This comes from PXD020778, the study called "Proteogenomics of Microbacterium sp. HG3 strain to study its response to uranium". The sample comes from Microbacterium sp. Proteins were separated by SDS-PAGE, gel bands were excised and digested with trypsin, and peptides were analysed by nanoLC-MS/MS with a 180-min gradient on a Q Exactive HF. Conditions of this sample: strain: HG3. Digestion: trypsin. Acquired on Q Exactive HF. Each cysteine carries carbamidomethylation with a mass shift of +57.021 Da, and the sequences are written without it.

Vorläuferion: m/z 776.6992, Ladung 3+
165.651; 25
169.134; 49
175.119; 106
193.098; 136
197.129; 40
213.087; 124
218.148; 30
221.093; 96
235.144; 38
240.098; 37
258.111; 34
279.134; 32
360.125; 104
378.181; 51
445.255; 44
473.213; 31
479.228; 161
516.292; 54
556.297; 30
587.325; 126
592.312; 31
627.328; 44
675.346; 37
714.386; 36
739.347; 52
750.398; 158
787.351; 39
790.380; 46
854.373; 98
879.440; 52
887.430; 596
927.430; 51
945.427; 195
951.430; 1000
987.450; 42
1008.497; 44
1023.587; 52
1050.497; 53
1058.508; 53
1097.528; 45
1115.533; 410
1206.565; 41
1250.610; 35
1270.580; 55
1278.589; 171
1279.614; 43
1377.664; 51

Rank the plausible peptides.
LGHTFACTGLGYVPDM[Oxidation]ITCAK
Certainty: 0.99

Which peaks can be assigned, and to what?
mz,ion
169.134,int(VP-CO)
193.098,int(GY-CO)
197.129,int(VP)
213.087,int(PD)
218.148,y2
221.093,int(GY)
360.125,int(PDM[Oxidation])
378.181,y3
473.213,b9++
479.228,y4
592.312,y5
627.328,b6
675.346,y6-CH4SO
739.347,y6
787.351,b7
790.380,y7-CH4SO
854.373,y7
887.430,y8-CH4SO
945.427,b9
951.430,y8
1050.497,y9
1058.508,b10
1097.528,b11-H2O
1115.533,b11
1270.580,y11
1278.589,b12
1377.664,b13

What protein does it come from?
Aspartate aminotransferase family protein (NMQ05_13265, A0ACD4B3P0, Microbacterium maritypicum), residues 274 to 294; it is shared, with other genes numbering 2.

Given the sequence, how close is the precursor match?
The theoretical value, m/z 776.6989, yields a relative error of +0.4 ppm.

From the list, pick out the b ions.
b6, b7, b9, b10, b11, b12 and b13.